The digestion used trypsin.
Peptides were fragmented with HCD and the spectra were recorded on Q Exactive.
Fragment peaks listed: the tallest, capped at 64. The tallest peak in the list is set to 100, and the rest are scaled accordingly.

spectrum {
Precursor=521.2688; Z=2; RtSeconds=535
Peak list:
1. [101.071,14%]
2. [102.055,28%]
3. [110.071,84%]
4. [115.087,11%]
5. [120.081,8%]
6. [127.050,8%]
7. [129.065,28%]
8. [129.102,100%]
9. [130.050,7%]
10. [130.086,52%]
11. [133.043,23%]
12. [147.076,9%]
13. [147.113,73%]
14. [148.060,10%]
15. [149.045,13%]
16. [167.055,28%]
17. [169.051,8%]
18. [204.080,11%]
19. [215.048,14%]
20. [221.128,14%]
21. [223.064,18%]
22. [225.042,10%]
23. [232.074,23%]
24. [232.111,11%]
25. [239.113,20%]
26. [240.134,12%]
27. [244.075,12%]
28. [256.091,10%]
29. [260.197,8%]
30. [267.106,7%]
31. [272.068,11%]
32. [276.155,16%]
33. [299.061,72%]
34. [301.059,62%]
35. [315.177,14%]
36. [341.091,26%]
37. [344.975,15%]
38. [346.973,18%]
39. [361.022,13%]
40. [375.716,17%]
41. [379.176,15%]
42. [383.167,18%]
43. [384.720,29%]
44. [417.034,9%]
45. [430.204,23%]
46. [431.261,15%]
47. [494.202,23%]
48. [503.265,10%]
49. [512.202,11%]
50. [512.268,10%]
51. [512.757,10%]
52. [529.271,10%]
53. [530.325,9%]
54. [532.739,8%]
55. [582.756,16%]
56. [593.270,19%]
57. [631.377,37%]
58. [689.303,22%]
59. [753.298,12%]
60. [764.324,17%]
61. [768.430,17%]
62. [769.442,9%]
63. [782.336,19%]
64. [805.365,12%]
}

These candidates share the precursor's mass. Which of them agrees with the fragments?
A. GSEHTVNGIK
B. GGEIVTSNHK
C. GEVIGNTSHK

A fits best. b and y ions matched in the spectrum: 9 for A, 1 for B and 1 for C.

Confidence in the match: secure, 99%
Peak annotations: 102.055 (imm(E)); 110.071 (imm(H)); 127.050 (b2-H2O); 129.102 (y1-H2O); 130.086 (y1-NH3); 147.113 (y1); 256.091 (b3-H2O); 260.197 (y2); 375.716 (y7-H2O 2+); 383.167 (b8-NH3 2+); 384.720 (y7 2+); 431.261 (y4); 494.202 (b5-H2O); 512.202 (b5); 512.268 (prec-H2O 2+); 512.757 (prec-NH3 2+); 530.325 (y5); 593.270 (b6-H2O); 631.377 (y6); 764.324 (b8-H2O); 768.430 (y7); 782.336 (b8)